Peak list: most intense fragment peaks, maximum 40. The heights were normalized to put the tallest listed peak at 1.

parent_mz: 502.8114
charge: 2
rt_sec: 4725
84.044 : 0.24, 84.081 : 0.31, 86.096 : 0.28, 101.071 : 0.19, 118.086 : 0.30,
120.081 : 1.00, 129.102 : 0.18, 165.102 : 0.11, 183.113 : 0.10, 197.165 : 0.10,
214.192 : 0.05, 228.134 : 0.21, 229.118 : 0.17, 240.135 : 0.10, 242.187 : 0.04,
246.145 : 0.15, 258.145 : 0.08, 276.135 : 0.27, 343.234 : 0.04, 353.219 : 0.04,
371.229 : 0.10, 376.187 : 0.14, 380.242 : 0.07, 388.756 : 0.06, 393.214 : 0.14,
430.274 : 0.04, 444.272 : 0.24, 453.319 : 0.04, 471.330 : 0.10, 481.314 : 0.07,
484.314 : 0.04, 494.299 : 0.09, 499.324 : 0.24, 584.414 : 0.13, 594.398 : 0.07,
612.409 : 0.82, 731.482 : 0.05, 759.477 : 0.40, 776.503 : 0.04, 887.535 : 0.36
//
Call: KIGSIIFQV
Confidence: very strong, 99%
Other candidates: none close
Modified residues: none; Calculated mass: 1003.6066 Da; Mass error: +1.6 ppm; Bonds covered: 5 of 8; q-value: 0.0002; Species: Homo sapiens; Precursor neutral mass: 1003.608 Da; Order taken from the database: K1-I2, G3-I5
Fragment matches: 84.044 -> immonium Q-NH3; 84.081 -> immonium K-NH3; 86.096 -> immonium L/I; 101.071 -> immonium Q; 118.086 -> y1; 120.081 -> immonium F; 214.192 -> a2; 228.134 -> y2-H2O; 229.118 -> y2-NH3; 240.135 -> int IGS-H2O; 242.187 -> b2; 246.145 -> y2; 258.145 -> int IGS; 276.135 -> int FQ; 371.229 -> int IGSI; 376.187 -> y3-NH3; 380.242 -> b7²⁺; 393.214 -> y3; 444.272 -> b8²⁺; 471.330 -> a5; 481.314 -> b5-H2O; 494.299 -> precursor-NH3²⁺; 499.324 -> b5; 584.414 -> a6; 594.398 -> b6-H2O; 612.409 -> b6; 731.482 -> a7; 759.477 -> b7; 887.535 -> b8

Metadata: The sample was sourced from Homo sapiens. The analysis was done without digesting the sample with a protease. Fragment spectra were generated by HCD and measured on Orbitrap Fusion.